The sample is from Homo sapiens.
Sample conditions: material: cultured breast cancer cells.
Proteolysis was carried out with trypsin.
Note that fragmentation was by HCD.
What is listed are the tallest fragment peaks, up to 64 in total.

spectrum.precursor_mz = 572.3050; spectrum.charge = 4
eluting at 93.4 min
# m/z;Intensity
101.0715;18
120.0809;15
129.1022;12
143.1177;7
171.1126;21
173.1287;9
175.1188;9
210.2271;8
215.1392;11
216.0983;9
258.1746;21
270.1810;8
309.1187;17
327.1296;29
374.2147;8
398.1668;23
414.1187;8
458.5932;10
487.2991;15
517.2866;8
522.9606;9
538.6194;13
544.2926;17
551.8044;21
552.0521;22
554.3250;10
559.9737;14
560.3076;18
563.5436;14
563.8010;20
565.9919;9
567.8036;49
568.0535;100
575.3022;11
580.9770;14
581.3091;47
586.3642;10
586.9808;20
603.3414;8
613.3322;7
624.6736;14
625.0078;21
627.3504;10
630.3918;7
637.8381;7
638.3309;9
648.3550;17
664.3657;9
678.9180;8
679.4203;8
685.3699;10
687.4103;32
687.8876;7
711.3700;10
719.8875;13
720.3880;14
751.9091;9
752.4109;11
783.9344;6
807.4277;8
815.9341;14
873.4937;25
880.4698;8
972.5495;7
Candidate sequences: {"QSQALQQELAM[+15.9949]LREELRAR": "99%"}
Modified residues: oxidation on M11
Formula: C94H164N32O32S
Share of listed intensity explained: 43%
Backbone bonds with an ion: 9 of 18
Source protein: Serine/threonine-protein kinase MRCK gamma (CDC42BPG, Q6DT37)
Protein's organism: Homo sapiens
Precursor neutral mass: 2285.191 Da
Order not shown by the fragments: Q1-S2, L9-E15, L16-A18
Ion assignments: 175.12 (y1), 258.17 (y4^2), 458.59 (y11^3), 751.91 (y12^2), 815.93 (y13^2), 544.29 (y13^3), 586.98 (y14^3), 624.67 (y15^3), 648.36 (y16^3), 216.10 (b2), 627.35 (y5-NH3), 783.93 (y13-CH4SO^2), 807.43 (y13-NH3^2), 327.13 (b3-NH3), 398.17 (b4-NH3), 638.33 (b6-H2O), 101.07 (a1), 567.80 (p-H2O^4), 568.05 (p-NH3^4), 625.01 (y15^3 iso1), 752.41 (y12^2 iso1)